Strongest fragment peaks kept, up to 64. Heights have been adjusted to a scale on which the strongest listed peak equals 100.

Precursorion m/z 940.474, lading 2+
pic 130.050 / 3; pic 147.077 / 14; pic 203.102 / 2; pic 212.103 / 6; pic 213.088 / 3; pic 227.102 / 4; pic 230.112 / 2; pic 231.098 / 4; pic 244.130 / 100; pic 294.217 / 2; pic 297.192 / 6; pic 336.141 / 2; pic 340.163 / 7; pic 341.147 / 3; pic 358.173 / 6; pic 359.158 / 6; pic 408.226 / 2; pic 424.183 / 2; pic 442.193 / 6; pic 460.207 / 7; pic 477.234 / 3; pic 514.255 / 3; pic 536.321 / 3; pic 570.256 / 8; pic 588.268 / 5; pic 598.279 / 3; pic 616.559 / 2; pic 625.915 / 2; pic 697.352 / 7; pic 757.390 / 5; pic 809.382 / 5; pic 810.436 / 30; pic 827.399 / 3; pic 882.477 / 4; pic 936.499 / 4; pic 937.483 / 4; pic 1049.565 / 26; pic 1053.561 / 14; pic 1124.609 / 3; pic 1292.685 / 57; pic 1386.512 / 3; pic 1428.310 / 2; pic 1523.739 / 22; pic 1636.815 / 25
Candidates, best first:
1. TEQTQPAAPAKPTSDIPQ	99%
Elemental formula: C80H130N22O30
Calculated mass: 1878.9323 Da
Cleavages seen: 9 of 17
Source protein: Protein-export membrane protein SecG (secG, A0A377LS44)
Taxon: Enterobacter cloacae
Measured neutral mass: 1878.933 Da
Order taken from the database: T1-E2, P6-A7, P9-D15
Fragment assignments: y1-NH3 (130.050) | y1 (147.077) | a2 (203.102) | int. QT-H2O (212.103) | b2-H2O (213.088) | y2-NH3 (227.102) | int. QT (230.112) | b2 (231.098) | y2 (244.130) | int. PAK (297.192) | int. QTQ-H2O (340.163) | b3-H2O (341.147) | int. QTQ (358.173) | b3 (359.158) | int. PAAPA (408.226) | b4-H2O (442.193) | b4 (460.207) | int. PTSDI (514.255) | int. PAAPAK (536.321) | b5-H2O (570.256) | b5 (588.268) | b8-H2O (809.382) | b8 (827.399) | y10 (1053.561) | y11 (1124.609) | y13 (1292.685) | b15 (1523.739) | b16 (1636.815)

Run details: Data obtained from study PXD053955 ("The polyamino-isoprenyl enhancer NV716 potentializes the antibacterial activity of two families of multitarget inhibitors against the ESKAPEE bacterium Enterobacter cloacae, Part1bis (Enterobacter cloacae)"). This sample is of Enterobacter cloacae origin. Sample conditions: strain: ATCC 23355; material: cell lysate; extract: streptavidin enrichment of click-labelled proteins. Enzymatic digestion was performed using trypsin. Run on Q Exactive Plus. Where isotope peaks gave a fragment's charge, it was converted to its singly charged m/z.